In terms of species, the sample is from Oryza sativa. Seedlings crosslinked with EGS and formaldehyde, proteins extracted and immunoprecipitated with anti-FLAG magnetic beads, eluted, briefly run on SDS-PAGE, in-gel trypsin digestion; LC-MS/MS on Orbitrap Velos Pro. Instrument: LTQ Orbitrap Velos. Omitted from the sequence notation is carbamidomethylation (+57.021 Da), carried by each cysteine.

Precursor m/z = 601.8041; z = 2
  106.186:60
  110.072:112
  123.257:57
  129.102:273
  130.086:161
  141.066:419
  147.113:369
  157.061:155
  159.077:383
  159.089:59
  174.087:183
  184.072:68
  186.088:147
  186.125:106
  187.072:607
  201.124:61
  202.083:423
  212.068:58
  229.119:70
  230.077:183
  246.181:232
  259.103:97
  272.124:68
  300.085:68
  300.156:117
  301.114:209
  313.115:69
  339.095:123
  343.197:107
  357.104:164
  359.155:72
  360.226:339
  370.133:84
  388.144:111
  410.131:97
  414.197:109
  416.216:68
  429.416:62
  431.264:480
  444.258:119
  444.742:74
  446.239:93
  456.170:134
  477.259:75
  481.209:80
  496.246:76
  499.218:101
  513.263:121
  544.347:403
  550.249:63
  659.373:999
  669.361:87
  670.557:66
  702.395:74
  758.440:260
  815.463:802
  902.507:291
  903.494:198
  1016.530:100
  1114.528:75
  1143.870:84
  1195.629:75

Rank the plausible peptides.
1) EK[Acetyl]DEYHLVK	firm

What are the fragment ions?
- 147.113: y1 +K
- 246.181: y2 +V
- 659.373: y5 +YHL
- 300.156: b2 +EK[Acetyl]
- 129.102: y1-H2O
- 130.086: y1-NH3
- 110.072: H immonium

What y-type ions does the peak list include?
y1, y2 and y5.